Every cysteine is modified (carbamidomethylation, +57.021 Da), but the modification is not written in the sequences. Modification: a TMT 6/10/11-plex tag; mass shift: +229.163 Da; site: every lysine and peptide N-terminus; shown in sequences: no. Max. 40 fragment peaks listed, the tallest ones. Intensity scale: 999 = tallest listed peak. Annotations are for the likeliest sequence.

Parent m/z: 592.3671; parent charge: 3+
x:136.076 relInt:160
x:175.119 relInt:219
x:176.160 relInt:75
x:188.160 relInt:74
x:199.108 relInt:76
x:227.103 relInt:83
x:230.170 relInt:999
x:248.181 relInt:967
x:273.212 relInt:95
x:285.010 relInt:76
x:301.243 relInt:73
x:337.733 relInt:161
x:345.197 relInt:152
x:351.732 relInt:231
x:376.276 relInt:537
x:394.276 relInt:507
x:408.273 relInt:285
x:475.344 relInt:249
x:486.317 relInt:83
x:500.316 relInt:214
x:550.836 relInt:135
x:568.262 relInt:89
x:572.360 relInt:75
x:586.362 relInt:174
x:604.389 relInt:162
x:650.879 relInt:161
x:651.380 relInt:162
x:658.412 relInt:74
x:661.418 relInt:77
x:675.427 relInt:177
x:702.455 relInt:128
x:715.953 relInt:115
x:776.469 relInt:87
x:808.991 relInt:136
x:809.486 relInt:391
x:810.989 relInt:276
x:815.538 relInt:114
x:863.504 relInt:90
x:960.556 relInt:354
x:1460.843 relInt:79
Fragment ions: 376.28 (y1+), 475.34 (y2+), 604.39 (y3+), 675.43 (y4+), 776.47 (y5+), 863.50 (y6+), 960.56 (y7+), 715.95 (y9++), 345.20 (b1+), 702.46 (b2+), 351.73 (b2++), 815.54 (b3+), 408.27 (b3++), 500.32 (b5++), 550.84 (b6++), 586.36 (b7++), 650.88 (b8++), 230.17 (tag ion), 651.38 (b8++ 13C)
Peptide: DKLPSTAEVK - 99%
Precursor error: -0.8 ppm | Bonds covered: 9 of 9 | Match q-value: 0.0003 | Source protein: Nuclear factor NF-kappa-B p100 subunit (NFKB2, Q00653) | Position in protein: 854-863 | Taxon: Homo sapiens | Measured neutral mass: 1774.079 Da | Stretches of unproven order: none

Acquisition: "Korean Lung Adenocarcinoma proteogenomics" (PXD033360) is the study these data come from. Sample from Homo sapiens. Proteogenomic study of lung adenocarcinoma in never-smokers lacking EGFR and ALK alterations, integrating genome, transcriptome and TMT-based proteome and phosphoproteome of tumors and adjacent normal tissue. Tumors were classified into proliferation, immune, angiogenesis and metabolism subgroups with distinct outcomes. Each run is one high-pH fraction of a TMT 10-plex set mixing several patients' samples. Protease: trypsin. Note that the data were acquired on Q Exactive with HCD fragmentation.